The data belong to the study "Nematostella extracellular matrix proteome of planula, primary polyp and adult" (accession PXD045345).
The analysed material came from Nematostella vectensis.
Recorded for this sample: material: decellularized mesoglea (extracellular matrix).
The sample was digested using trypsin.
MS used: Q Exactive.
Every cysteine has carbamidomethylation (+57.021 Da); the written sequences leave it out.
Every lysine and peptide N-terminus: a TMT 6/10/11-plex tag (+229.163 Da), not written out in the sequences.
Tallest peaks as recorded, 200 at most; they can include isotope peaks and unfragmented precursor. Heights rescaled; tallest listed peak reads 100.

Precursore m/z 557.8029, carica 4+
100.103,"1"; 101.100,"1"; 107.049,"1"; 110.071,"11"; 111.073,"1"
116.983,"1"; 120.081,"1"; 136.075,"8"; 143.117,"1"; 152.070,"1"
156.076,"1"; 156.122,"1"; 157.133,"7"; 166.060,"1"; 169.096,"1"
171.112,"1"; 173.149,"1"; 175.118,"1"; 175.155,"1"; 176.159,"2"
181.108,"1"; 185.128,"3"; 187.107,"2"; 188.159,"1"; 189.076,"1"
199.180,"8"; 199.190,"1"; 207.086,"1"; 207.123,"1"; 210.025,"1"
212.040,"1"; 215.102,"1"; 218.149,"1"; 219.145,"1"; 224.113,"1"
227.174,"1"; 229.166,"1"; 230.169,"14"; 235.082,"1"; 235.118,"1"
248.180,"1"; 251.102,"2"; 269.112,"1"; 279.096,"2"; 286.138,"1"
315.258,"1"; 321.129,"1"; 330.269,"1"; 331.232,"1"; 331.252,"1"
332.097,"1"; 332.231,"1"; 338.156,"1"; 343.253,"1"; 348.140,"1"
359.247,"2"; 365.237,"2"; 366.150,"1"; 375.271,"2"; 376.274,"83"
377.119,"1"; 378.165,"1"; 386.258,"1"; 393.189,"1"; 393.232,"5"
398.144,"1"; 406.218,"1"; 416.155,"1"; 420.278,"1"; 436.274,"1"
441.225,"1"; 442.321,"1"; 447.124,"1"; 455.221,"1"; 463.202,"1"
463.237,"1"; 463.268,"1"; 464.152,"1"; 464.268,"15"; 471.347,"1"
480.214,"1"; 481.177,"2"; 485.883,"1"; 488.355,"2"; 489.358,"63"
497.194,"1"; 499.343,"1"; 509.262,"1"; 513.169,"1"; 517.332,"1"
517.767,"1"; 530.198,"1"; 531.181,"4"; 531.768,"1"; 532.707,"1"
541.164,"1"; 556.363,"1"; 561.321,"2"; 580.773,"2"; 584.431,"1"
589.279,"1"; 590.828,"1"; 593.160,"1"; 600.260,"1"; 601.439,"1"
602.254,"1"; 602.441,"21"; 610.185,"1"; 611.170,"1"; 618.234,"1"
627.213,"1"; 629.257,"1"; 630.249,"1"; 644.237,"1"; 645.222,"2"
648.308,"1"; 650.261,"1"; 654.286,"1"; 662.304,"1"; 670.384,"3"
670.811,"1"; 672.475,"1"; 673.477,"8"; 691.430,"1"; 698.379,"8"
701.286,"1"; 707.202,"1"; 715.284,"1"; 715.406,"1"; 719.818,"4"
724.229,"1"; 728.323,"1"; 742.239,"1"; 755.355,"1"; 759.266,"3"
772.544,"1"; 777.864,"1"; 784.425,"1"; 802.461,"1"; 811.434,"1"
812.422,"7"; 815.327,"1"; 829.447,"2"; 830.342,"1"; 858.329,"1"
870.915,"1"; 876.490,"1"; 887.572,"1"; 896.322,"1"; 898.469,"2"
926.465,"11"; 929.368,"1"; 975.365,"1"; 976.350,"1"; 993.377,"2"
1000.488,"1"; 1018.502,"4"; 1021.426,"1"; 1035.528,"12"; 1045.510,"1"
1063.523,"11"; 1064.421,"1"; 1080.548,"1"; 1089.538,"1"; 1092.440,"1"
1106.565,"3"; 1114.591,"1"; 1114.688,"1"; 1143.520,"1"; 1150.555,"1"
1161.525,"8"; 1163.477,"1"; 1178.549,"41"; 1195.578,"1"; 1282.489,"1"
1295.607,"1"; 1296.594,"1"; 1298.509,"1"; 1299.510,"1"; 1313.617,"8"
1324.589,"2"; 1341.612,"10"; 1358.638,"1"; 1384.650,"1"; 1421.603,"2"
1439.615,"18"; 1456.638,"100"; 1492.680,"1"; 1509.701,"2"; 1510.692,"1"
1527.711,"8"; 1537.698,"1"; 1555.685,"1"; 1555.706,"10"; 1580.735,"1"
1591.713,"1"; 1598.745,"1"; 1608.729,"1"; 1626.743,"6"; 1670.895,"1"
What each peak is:
y1 +K	376.274
y2 +I	489.358
y3 +L	602.441
y4 +A	673.477
y5 +V	772.544
y6 +D	887.572
b1 +Y	393.232
b2 +A	464.268
b3 +P	561.321
b4 +H	698.379
b5 +N	812.422
b6 +N	926.465
b7 +H	1063.523
b8 +D	1178.549
b9 +Y	1341.612
b10 +D	1456.638
b11 +V	1555.706
b12 +A	1626.743
y1-NH3	359.247
y2-H2O	471.347
y3-H2O	584.431
b6-NH3^2	455.221
b7-H2O	1045.510
b8-NH3	1161.525
b8-H2O^2	580.773
b9-NH3	1324.589
b9-H2O^2	662.304
b10-NH3	1439.615
b10-H2O^2	719.818
b11-H2O	1537.698
b12-H2O	1608.729
a1	365.237
a2	436.274
a4	670.384
a5	784.425
a6	898.469
a7	1035.528
a8	1150.555
a9	1313.617
a11	1527.711
a12	1598.745
precursor^2	1114.591
internal VA-CO	143.117
internal AL-CO	157.133
internal AP	169.096
internal VA	171.112
internal AL	185.128
internal DV-CO	187.107
internal LI-CO	199.180
internal PH-CO	207.123
internal DV	215.102
internal LI	227.174
internal PH	235.118
internal DY-CO	251.102
internal DY	279.096
internal DVA	286.138
internal HNN	366.150
internal YDV	378.165
internal HDY	416.155
internal PHNN	463.202
internal NNHD	481.177
internal NHDY	530.198
internal HDYD	531.181
internal PHNNH	600.260
internal PHNNHD	715.284
imm(H)	110.071
imm(Y)	136.075
cleaved tag	230.169
imm(H) M+1	111.073
Rank 1: YAPHNNHDYDVALIK
Probability: 99%
Mods: only the fixed ones
Share of listed intensity explained: 87%
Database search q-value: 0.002
Protein match: Peptidase S1 domain-containing protein (NEMVEDRAFT_v1g236044, A7SX50)
Position in protein: 135-149
Order not fixed by the main ion series: none